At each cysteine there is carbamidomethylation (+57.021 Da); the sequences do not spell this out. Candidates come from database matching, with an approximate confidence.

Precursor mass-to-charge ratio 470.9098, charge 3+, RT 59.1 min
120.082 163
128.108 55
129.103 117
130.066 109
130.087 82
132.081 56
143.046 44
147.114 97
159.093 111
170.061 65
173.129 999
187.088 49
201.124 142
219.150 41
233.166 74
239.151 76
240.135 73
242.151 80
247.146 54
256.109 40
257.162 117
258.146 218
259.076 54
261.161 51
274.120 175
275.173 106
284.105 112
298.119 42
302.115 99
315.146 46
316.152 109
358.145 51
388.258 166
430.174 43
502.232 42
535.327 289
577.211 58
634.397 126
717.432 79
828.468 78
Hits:
#1 SLDWQM[+15.9949]VFLQK 99%
Share of listed intensity explained: 80% | Bond coverage: 8 of 10 | Organism: Homo sapiens | Precursor neutral mass: 1409.708 Da
Annotated peaks: 147.114 = y1; 275.173 = y2; 388.258 = y3; 535.327 = y4; 634.397 = y5; 201.124 = b2; 316.152 = b3; 502.232 = b4; 129.103 = y1-H2O; 130.087 = y1-NH3; 257.162 = y2-H2O; 258.146 = y2-NH3; 717.432 = y6-CH4SO; 173.129 = a2; 219.150 = internal-VF-CO; 233.166 = internal-FL-CO; 242.151 = internal-LQ; 247.146 = internal-VF; 261.161 = internal-FL; 274.120 = internal-DW-CO; 302.115 = internal-DW; 315.146 = internal-WQ; 430.174 = internal-DWQ; 577.211 = internal-DWQM[+15.9949]; 120.082 = imm F; 159.093 = imm W

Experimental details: Species of origin: Homo sapiens. Proteins were cut into peptides with trypsin. Fragmentation | HCD.